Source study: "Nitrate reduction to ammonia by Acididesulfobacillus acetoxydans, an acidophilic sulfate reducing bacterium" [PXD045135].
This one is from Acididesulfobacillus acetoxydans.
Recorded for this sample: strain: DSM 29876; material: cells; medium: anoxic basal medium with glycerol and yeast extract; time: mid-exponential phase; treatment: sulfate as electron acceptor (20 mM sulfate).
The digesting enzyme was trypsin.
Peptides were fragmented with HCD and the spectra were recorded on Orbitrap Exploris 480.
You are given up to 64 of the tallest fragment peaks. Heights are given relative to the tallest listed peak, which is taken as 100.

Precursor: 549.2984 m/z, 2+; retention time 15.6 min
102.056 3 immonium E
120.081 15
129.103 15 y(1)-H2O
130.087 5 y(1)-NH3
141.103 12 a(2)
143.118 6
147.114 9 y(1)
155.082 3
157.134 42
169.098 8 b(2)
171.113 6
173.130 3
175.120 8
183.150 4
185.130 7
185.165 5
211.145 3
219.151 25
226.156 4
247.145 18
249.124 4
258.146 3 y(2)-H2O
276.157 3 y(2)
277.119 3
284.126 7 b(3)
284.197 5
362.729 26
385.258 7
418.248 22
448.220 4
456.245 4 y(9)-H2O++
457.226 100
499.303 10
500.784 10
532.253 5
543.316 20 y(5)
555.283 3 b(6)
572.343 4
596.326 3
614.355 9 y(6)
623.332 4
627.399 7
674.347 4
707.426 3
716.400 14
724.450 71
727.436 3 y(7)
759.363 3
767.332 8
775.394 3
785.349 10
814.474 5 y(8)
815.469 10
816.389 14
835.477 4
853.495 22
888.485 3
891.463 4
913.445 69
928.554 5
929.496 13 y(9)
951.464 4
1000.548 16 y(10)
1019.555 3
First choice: PADSLAPGLEK
Est. probability: 0.99
PTMs: none | Formula: C48H80N12O17 | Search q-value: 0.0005 | Protein: Acetyl-CoA carboxylase (DEACI_2500, A0A8S0WGS3) | Position in protein: 399-409 | Stretches of unproven order: P7-L9